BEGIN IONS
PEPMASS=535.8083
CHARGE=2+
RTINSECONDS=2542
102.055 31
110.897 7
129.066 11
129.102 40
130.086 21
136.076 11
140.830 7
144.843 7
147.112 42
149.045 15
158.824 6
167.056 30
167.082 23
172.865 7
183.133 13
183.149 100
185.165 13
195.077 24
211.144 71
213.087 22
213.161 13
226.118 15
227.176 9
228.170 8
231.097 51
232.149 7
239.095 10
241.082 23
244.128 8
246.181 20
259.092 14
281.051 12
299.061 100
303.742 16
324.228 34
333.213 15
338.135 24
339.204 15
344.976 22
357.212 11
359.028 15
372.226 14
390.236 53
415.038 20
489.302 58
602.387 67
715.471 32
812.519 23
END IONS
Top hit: EEPLLVGSVK - 99%
Modifications: none
Chemical formula: C48H83N11O16
Calculated monoisotopic mass: 1069.6019 Da
Precursor error: +0.1 ppm
Observed mass: 1069.602 Da
Stretches of unproven order: none
Identified fragments:
| m/z | ion |
|---|---|
| 183.149 | int. PL-CO |
| 211.144 | int. PL |
| 602.387 | y6 |
| 489.302 | y5 |
| 390.236 | y4 |
| 231.097 | a2 |
| 147.112 | y1 |
| 129.102 | y1-H2O |
| 324.228 | int. PLL |
| 715.471 | y7 |
| 102.055 | a1 |
| 338.135 | b3-H2O |
| 241.082 | b2-H2O |
| 812.519 | y8 |
| 130.086 | y1-NH3 |
| 246.181 | y2 |
| 226.118 | int. VGS-H2O |
| 333.213 | y3 |
| 372.226 | y4-H2O |
| 259.092 | b2 |
| 185.165 | int. LV-CO |
| 213.161 | int. LV |
| 357.212 | int. LVGS |
| 227.176 | int. LL |
| 228.170 | y2-H2O |
| 244.128 | int. VGS |

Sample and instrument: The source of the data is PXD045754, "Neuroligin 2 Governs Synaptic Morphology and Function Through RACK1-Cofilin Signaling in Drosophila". Derived from Drosophila melanogaster. Pull-down of protein complexes from Drosophila adult head lysates with GFP-Trap agarose or GST antibody plus Protein A/G agarose; trypsin digestion; LC-MS/MS on Q Exactive; searched against UniProt Drosophila proteins. Sample details: extract: affinity pull-down. Proteolysis: trypsin. Precursors were fragmented using HCD; instrument: Q Exactive.